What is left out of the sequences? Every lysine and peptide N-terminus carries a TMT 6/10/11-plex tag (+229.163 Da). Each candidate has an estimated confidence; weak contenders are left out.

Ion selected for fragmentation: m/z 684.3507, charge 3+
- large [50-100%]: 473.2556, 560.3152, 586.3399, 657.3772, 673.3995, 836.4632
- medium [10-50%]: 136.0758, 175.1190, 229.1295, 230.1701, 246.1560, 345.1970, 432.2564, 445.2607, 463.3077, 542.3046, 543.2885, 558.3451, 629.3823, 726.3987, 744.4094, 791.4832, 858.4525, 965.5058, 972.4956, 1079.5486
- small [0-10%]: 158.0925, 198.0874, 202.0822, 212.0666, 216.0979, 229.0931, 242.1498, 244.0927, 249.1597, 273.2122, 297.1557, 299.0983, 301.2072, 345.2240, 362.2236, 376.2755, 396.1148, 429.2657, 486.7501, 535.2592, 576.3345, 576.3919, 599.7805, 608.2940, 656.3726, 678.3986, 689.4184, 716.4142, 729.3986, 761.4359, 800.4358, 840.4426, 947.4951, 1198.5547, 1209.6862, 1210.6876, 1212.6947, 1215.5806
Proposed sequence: DQLASNNNEYIQSVAR
Posterior probability: 99%
Modified residues: only the fixed ones
Theoretical neutral mass: 2050.0282 Da
Error: +1.0 ppm
Backbone bonds with an ion: 15 of 15
Protein: V-type proton ATPase subunit H (VhaSFD, Q9V3J1)
Location: 167-182
Organism: Drosophila melanogaster
Neutral mass: 2050.030 Da
Labelled peaks: 136.0758 imm(Y); 158.0925 y1-NH3+; 175.1190 y1+; 198.0874 internal QS-H2O; 202.0822 internal SN; 216.0979 internal QS; 229.0931 internal NN; 229.1295 y2-NH3+; 230.1701 intact tag; 242.1498 internal QL; 244.0927 internal NE; 246.1560 y2+; 345.1970 b1+; 345.2240 y3+; 432.2564 y4+; 445.2607 a2+; 473.2556 b2+; 542.3046 y5-H2O+; 543.2885 y5-NH3+; 558.3451 a3+; 560.3152 y5+; 586.3399 b3+; 629.3823 a4+; 656.3726 y6-NH3+; 657.3772 b4+; 673.3995 y6+; 716.4142 a5+; 726.3987 b5-H2O+; 744.4094 b5+; 836.4632 y7+; 840.4426 b6-H2O+; 858.4525 b6+; 947.4951 y8-H2O+; 965.5058 y8+; 972.4956 b7+; 1079.5486 y9+; 1198.5547 b9-NH3+; 1215.5806 b9+
Probable second peptide in the scan: AQFITSNK (2+, m/z 683.91): 376.2755 y1+; 429.2657 b2+; 576.3345 b3+; 678.3986 y4+; 689.4184 b4+; 791.4832 y5+

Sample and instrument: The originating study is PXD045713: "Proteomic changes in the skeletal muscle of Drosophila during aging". Source organism: Drosophila melanogaster. Sample conditions: run type: fraction series; strain: w1118; material: thorax (skeletal muscle), male; mixed conditions: age 1 week and 8 weeks; fraction: 6. Digestion enzyme: trypsin. Instrument used: Orbitrap Fusion. Fragmentation used: HCD.